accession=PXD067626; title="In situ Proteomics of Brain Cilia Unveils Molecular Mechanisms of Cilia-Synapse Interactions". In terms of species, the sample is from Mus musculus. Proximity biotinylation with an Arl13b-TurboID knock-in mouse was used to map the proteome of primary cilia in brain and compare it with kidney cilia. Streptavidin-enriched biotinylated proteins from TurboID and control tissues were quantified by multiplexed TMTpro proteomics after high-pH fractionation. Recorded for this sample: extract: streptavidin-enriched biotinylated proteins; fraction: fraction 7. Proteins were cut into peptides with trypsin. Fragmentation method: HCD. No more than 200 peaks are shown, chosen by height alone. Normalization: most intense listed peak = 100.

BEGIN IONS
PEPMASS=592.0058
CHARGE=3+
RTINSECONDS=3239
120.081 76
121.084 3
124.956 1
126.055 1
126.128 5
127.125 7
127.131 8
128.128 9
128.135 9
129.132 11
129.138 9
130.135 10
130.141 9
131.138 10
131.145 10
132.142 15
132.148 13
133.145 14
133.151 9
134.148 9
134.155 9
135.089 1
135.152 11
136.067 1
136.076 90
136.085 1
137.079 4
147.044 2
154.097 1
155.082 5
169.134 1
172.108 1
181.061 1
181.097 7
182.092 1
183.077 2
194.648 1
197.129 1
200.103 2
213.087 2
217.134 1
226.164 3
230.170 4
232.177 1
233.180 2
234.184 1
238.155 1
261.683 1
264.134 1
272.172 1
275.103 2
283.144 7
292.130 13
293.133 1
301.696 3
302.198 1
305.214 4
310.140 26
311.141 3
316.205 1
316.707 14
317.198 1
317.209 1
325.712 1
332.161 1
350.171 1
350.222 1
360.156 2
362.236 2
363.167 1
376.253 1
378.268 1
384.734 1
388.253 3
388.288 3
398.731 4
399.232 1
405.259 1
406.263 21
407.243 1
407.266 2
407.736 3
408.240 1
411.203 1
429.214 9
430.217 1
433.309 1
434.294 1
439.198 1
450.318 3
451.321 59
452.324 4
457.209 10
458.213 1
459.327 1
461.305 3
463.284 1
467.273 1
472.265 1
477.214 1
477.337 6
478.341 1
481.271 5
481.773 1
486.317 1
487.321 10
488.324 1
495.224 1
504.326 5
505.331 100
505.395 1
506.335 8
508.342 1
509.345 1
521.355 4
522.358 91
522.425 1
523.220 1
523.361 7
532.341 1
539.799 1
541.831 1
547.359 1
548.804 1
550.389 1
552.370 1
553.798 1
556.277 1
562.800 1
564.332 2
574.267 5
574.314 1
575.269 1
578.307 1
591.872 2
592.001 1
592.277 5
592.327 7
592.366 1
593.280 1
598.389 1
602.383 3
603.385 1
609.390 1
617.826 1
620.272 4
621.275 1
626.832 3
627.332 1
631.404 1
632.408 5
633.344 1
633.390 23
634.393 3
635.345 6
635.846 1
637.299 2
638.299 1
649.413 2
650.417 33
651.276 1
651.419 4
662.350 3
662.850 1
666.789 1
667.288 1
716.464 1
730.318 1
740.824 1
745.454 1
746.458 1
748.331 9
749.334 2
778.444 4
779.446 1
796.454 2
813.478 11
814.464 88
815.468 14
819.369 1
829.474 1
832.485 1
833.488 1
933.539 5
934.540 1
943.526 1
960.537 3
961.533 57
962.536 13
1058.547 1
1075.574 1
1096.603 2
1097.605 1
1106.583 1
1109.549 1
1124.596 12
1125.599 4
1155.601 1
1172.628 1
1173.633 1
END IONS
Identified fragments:
451.32 → y1
226.16 → y1^2
522.36 → y2
261.68 → y2^2
650.42 → y3
325.71 → y3^2
813.48 → y4
407.24 → y4^2
1075.57 → y6
1172.63 → y7
635.35 → y8^2
406.26 → b1
505.33 → b2
602.38 → b3
814.46 → b5
961.53 → b6
1124.60 → b7
433.31 → y1-H2O
434.29 → y1-NH3
632.41 → y3-H2O
633.39 → y3-NH3
317.20 → y3-NH3^2
398.73 → y4-NH3^2
472.27 → y5-NH3^2
1058.55 → y6-NH3
1155.60 → y7-NH3
578.31 → y7-NH3^2
626.83 → y8-NH3^2
487.32 → b2-H2O
796.45 → b5-H2O
943.53 → b6-H2O
1106.58 → b7-H2O
378.27 → a1
477.34 → a2
933.54 → a6
1096.60 → a7
169.13 → int VP-CO
172.11 → int QA-CO
197.13 → int VP
200.10 → int QA
213.09 → int PD
264.13 → int YQ-CO
283.14 → int FY-CO
292.13 → int YQ
310.14 → int PPD
311.14 → int FY
360.16 → int PDF
363.17 → int YQA
439.20 → int FYQ
457.21 → int PPDF
523.22 → int PDFY
620.27 → int PPDFY
651.28 → int PDFYQ
748.33 → int PPDFYQ
120.08 → F immonium
136.08 → Y immonium
305.21 → cleaved tag
126.13 → reporter ion
127.13 → reporter ion
127.13 → reporter ion
128.13 → reporter ion
128.14 → reporter ion
129.13 → reporter ion
129.14 → reporter ion
130.14 → reporter ion
130.14 → reporter ion
131.14 → reporter ion
131.15 → reporter ion
132.14 → reporter ion
132.15 → reporter ion
133.15 → reporter ion
133.15 → reporter ion
134.15 → reporter ion
134.16 → reporter ion
135.15 → reporter ion
121.08 → F immonium+i
137.08 → Y immonium+i
293.13 → int YQ+i
399.23 → y4-NH3^2+i
407.27 → b1+i
452.32 → y1+i
458.21 → int PPDF+i
478.34 → a2+i
488.32 → b2-H2O+i
506.34 → b2+i
523.36 → y2+i
603.39 → b3+i
621.28 → int PPDFY+i
627.33 → y8-NH3^2+i
634.39 → y3-NH3+i
635.85 → y8^2+i
651.42 → y3+i
749.33 → int PPDFYQ+i
815.47 → b5+i
934.54 → a6+i
962.54 → b6+i
1097.61 → a7+i
1125.60 → b7+i
1173.63 → y7+i
ID: [TMTpro]-TVPPDFYQAK[TMTpro], 99%
PTMs: a TMTpro tag on the N-terminus and a TMTpro tag on K10
Elemental formula: C71[13C]14H130N14[15N]4O22
Precursor mass error: -0.1 ppm
Matched intensity: 87%
Backbone bonds with an ion: 9 of 9
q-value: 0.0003
Source protein: Metabotropic glutamate receptor 3 (Grm3, Q9QYS2)
Position in protein: 190-199
Taxon: Mus musculus
Neutral mass: 1772.996 Da